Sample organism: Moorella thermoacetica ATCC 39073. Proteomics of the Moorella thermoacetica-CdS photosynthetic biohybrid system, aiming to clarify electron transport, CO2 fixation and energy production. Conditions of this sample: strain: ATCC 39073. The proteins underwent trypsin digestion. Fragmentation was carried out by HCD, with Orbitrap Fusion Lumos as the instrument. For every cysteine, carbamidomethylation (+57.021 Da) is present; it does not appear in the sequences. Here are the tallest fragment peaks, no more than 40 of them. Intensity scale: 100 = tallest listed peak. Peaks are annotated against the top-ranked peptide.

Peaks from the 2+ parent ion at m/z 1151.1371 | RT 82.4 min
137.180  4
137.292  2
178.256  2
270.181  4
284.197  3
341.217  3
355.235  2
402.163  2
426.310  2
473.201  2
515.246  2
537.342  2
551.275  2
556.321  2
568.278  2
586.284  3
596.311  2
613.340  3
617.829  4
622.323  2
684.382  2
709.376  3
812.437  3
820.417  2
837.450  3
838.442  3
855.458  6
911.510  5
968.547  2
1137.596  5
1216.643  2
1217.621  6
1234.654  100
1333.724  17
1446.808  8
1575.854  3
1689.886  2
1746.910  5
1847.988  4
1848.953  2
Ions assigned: y12 = 1234.654; y13 = 1333.724; y14 = 1446.808; y12-NH3 = 1217.621; b9 = 855.458; y9 = 911.510; y11 = 1137.596; y17 = 1746.910; b3 = 270.181; y12(2+) = 617.829; y18 = 1847.988; b9-NH3 = 838.442; y6 = 613.340; b8-NH3 = 709.376; y8 = 812.437; y15 = 1575.854; b9-H2O = 837.450; int GIL = 284.197; b10 = 968.547; y7 = 684.382; y6-NH3 = 596.311; y12-H2O = 1216.643; int GILA = 355.235; int TGNE = 402.163; y16 = 1689.886; b6-H2O = 537.342; y5 = 556.321; int PPEVQA = 622.323
Interpretation: VGILATGNEIVPPEVQAGPGQVR (confidence 98%)
Modified residues: none | Chemical formula: C101H169N29O32 | Calculated mass: 2300.2488 Da | Precursor neutral mass: 2300.260 Da | Order not fixed by the main ion series: V1-I3, L4-A5, P13-E14, P19-R23